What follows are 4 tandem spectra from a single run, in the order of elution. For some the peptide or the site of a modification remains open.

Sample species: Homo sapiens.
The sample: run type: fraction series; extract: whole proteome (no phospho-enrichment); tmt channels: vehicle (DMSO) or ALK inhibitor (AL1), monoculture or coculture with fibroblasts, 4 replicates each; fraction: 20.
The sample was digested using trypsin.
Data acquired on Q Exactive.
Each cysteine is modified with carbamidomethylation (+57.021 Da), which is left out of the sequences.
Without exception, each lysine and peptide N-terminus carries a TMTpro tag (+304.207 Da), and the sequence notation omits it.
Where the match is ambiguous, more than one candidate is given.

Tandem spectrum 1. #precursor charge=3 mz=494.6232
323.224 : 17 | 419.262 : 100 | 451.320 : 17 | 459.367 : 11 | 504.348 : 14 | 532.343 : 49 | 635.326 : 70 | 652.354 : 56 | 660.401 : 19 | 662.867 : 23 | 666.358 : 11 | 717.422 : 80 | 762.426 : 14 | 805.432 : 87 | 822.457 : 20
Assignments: 652.35 = y5, 822.46 = y7 +GI, 419.26 = b1 +N, 532.34 = b2 +L, 660.40 = b3 +Q, 717.42 = b4 +G, 635.33 = y5-NH3, 805.43 = y7-NH3, 504.35 = a2
Hits:
1) NLQGISSFRR: 80%

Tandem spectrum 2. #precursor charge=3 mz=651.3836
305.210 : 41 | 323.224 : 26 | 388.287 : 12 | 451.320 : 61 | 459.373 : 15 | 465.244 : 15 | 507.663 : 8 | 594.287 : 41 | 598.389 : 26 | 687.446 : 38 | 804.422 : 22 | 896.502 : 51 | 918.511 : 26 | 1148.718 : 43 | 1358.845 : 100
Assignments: 451.32 = y1 +K, 1148.72 = y7, 1358.85 = y9 +PI, 465.24 = b1 +C, 594.29 = b2 +E, 804.42 = b4 +PI, 687.45 = y3-NH3
Hits:
1) CEPIIMTVPRK: 90%

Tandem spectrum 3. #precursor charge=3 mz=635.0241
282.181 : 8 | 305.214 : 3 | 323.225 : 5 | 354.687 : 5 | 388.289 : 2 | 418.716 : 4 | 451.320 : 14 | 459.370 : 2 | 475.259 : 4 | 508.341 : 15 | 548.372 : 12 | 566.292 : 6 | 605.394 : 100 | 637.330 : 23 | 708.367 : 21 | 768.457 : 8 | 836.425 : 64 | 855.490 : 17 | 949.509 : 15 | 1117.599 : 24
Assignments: 451.32 = y1 +K, 508.34 = y2 +G, 605.39 = y3 +P, 768.46 = y4 +Y, 855.49 = y5 +S, 566.29 = b2 +TC, 637.33 = b3 +A, 708.37 = b4 +A, 836.43 = b5 +Q, 949.51 = b6 +L, 1117.60 = b8-H2O, 305.21 = tag ion
Hits:
1) TCAAQLVSYPGK: 99%

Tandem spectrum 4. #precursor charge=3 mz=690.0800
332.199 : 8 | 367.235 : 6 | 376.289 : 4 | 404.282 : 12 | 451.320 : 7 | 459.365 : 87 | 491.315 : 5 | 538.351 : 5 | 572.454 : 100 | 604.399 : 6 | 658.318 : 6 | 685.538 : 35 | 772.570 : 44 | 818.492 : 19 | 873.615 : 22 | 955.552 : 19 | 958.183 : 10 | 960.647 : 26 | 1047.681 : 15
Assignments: 451.32 = y1 +K, 538.35 = y2 +S, 404.28 = b1 +V, 491.32 = b2 +S, 604.40 = b3 +L, 818.49 = b5 +VD, 376.29 = a1
Hits:
1) VSLVDLAGSERVSK: 90%